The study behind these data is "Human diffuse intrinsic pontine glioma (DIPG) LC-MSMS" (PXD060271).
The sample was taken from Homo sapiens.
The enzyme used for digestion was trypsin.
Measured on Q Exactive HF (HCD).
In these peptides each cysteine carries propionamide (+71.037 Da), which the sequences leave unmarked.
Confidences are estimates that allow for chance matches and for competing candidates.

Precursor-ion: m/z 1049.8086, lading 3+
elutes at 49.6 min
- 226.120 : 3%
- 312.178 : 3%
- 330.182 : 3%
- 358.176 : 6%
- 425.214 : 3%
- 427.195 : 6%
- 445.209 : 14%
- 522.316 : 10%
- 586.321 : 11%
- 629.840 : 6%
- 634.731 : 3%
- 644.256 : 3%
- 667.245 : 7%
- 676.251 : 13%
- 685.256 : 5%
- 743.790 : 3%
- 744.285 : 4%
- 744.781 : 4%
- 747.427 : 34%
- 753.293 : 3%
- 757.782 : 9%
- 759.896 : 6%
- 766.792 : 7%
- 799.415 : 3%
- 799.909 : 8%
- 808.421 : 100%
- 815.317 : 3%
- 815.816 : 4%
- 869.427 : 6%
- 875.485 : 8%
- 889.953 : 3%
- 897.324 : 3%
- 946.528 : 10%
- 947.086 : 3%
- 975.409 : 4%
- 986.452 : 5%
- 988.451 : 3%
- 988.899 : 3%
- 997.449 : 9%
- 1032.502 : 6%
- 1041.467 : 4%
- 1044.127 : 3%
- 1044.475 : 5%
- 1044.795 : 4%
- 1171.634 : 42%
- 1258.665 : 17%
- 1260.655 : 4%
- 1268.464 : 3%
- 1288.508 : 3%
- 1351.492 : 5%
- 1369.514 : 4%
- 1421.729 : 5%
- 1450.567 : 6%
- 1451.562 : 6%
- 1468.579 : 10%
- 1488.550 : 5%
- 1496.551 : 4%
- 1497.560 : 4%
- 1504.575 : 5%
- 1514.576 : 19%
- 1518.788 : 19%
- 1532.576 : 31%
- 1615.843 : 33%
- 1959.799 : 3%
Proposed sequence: EDSSGM[Oxidation]HHENQTYPPYSPQAQPQPIHR
Estimated confidence: confident
Runners-up: nothing close
Modified residues: oxidation on M6
Mass error: +4.4 ppm
Explained intensity: 80%
Cleavages seen: 13 of 26
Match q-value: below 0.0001
Protein match: Tight junction protein 1 (TJP1, Q07157)
Residues: 883-909
Organism: Homo sapiens
Observed mass: 3146.404 Da
Peak assignments:
- 226.120 : 3% <int. PQ>
- 312.178 : 3% <y2>
- 330.182 : 3% <n/a>
- 358.176 : 6% <int. YPP>
- 425.214 : 3% <int. PQAQ>
- 427.195 : 6% <n/a>
- 445.209 : 14% <int. PPYS>
- 522.316 : 10% <y4>
- 586.321 : 11% <y10++>
- 629.840 : 6% <y11++>
- 634.731 : 3% <b11++>
- 644.256 : 3% <n/a>
- 667.245 : 7% <n/a>
- 676.251 : 13% <b12-H2O++>
- 685.256 : 5% <b12++>
- 743.790 : 3% <n/a>
- 744.285 : 4% <n/a>
- 744.781 : 4% <n/a>
- 747.427 : 34% <y6>
- 753.293 : 3% <n/a>
- 757.782 : 9% <b13-H2O++>
- 759.896 : 6% <y13++>
- 766.792 : 7% <b13++>
- 799.415 : 3% <y14-H2O++>
- 799.909 : 8% <y14-NH3++>
- 808.421 : 100% <y14++>
- 815.317 : 3% <b14++>
- 815.816 : 4% <b14++ 13C>
- 869.427 : 6% <n/a>
- 875.485 : 8% <y7>
- 889.953 : 3% <y15++>
- 897.324 : 3% <b8>
- 946.528 : 10% <y8>
- 947.086 : 3% <n/a>
- 975.409 : 4% <n/a>
- 986.452 : 5% <n/a>
- 988.451 : 3% <n/a>
- 988.899 : 3% <b17++>
- 997.449 : 9% <n/a>
- 1032.502 : 6% <n/a>
- 1041.467 : 4% <n/a>
- 1044.127 : 3% <precursor-NH3+++>
- 1044.475 : 5% <n/a>
- 1044.795 : 4% <n/a>
- 1171.634 : 42% <y10>
- 1258.665 : 17% <y11>
- 1260.655 : 4% <n/a>
- 1268.464 : 3% <b11>
- 1288.508 : 3% <n/a>
- 1351.492 : 5% <b12-H2O>
- 1369.514 : 4% <b12>
- 1421.729 : 5% <y12>
- 1450.567 : 6% <n/a>
- 1451.562 : 6% <n/a>
- 1468.579 : 10% <b13-CH4SO>
- 1488.550 : 5% <n/a>
- 1496.551 : 4% <n/a>
- 1497.560 : 4% <n/a>
- 1504.575 : 5% <a13>
- 1514.576 : 19% <b13-H2O>
- 1518.788 : 19% <y13>
- 1532.576 : 31% <b13>
- 1615.843 : 33% <y14>
- 1959.799 : 3% <n/a>